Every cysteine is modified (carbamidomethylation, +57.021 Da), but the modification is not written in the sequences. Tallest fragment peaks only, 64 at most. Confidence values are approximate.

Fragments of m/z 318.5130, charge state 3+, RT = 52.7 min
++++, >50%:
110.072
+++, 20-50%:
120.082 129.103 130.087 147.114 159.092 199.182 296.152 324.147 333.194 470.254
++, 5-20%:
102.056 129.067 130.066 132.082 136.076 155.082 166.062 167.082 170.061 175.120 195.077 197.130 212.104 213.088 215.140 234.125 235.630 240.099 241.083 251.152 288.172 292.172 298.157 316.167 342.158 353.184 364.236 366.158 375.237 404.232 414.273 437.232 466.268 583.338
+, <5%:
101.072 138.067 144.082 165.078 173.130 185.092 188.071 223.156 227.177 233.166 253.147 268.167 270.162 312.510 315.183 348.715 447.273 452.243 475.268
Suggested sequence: QELIHWK (confidence 99%)
PTMs: none; Formula: C45H68N12O11; Calculated monoisotopic mass: 952.5131 Da; Precursor mass error: +4.3 ppm; Explained intensity: 66%; Cleavages seen: 5 of 6; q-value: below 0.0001; Neutral mass: 952.517 Da; Residues whose order the peaks leave open: Q1-E2
Interpreted peaks: y1 (147.114); y2 (333.194); y3 (470.254); y3(2+) (235.630); y4 (583.338); y4(2+) (292.172); y5(2+) (348.715); y1-H2O (129.103); y1-NH3 (130.087); y2-H2O (315.183); y2-NH3 (316.167); y3-H2O (452.243); y6-H2O(2+) (404.232); b2-H2O (240.099); b2-NH3 (241.083); b3-H2O (353.184); b4-H2O (466.268); a1 (101.072); prec-H2O(3+) (312.510); int LI-CO (199.182); int IH-CO (223.156); int LI (227.177); int IH (251.152); int HW-CO (296.152); int HW (324.147); int LIH (364.236); int IHW (437.232); immonium E (102.056); immonium H (110.072); immonium W (159.092)

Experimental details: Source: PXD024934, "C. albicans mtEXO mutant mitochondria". The sample under study is from Candida albicans. Sample conditions: material: isolated mitochondria; extract: FASP trypsin digest. The peptides come from proteins digested with trypsin. Data were collected with HCD fragmentation on LTQ Orbitrap Elite.